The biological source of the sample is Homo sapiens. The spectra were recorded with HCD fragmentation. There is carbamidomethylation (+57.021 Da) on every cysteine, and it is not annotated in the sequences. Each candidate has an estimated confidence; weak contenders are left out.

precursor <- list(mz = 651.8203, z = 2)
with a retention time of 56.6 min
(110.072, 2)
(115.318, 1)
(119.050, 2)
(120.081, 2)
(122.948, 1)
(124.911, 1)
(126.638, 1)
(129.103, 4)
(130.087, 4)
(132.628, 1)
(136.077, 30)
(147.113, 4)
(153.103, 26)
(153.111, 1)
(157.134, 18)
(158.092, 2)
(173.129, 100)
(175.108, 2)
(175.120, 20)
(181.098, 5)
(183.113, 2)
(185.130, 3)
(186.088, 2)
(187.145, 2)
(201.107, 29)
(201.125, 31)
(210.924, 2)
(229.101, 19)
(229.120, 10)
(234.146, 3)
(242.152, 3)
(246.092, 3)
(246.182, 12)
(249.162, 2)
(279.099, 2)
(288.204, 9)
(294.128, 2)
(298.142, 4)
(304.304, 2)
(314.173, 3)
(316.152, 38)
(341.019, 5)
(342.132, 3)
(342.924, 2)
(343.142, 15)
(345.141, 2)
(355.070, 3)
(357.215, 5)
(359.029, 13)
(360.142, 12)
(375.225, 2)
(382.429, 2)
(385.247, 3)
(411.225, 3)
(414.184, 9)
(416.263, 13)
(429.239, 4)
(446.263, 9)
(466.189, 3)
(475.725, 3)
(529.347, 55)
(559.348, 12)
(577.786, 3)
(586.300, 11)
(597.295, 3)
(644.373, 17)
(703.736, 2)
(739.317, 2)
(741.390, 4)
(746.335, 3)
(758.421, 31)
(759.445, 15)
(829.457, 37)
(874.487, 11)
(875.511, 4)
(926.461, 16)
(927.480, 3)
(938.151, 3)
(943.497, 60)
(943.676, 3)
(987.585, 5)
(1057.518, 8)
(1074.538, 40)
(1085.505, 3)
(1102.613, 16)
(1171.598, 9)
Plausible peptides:
* MPMNANDLQLR - secure
Modifications: none
Chemical formula: C53H91N17O17S2
Monoisotopic mass: 1301.6220 Da
Precursor error: +3.1 ppm
Intensity explained: 51%
Cleavages seen: 10 of 10
From protein: Tyrosine-protein kinase BTK (BTK, Q06187)
Location: 226-236
Taxon: Homo sapiens
Order not fixed by the main ion series: none
Assignments: y1 +R = 175.120 | y2 +L = 288.204 | y3 +Q = 416.263 | y4 +L = 529.347 | y5 +D = 644.373 | y6 +N = 758.421 | y7 +A = 829.457 | y8 +N = 943.497 | y9 +M = 1074.538 | y10 +P = 1171.598 | y10^2+ = 586.300 | b2 +MP = 229.101 | b3 +M = 360.142 | y1-NH3 = 158.092 | y6-NH3 = 741.390 | y9-NH3 = 1057.518 | y10-NH3^2+ = 577.786 | b3-H2O = 342.132 | a2 = 201.107 | NA internal = 186.088 | DL-CO internal = 201.125 | DL internal = 229.120 | LQ internal = 242.152 | MN internal = 246.092 | PMN internal = 343.142 | PMNA internal = 414.184